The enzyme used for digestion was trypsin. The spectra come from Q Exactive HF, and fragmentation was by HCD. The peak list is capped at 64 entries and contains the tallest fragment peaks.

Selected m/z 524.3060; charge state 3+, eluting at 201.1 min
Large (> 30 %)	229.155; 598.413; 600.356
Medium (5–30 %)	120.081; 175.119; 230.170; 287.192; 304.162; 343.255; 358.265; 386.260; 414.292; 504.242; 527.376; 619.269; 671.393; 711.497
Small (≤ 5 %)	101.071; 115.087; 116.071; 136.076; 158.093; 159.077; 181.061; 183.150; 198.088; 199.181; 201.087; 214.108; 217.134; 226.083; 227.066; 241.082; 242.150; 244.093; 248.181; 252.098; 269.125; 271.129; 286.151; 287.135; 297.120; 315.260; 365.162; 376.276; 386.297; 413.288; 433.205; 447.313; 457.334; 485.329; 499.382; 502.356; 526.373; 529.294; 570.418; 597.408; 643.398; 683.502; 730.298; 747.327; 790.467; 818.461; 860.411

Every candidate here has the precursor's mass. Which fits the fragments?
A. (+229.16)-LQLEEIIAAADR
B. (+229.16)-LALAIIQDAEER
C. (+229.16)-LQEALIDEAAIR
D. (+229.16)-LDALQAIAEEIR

B
Matched fragment ions of the b and y series: 2 for A, 12 for B, 4 for C and 2 for D.

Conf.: 0.99
Peak annotations: imm Q (101.07); y1-NH3 (158.09); y1 (175.12); intact tag (230.17); y2-H2O (286.15); y2-NH3 (287.14); y2 (304.16); a1 (315.26); b1 (343.26); y6-H2O++ (365.16); a2 (386.30); b2 (414.29); y3 (433.21); a3 (499.38); y4 (504.24); b3 (527.38); a4 (570.42); b4 (598.41); y5 (619.27); a5 (683.50); b5 (711.50); y6-NH3 (730.30); y6 (747.33); y7 (860.41)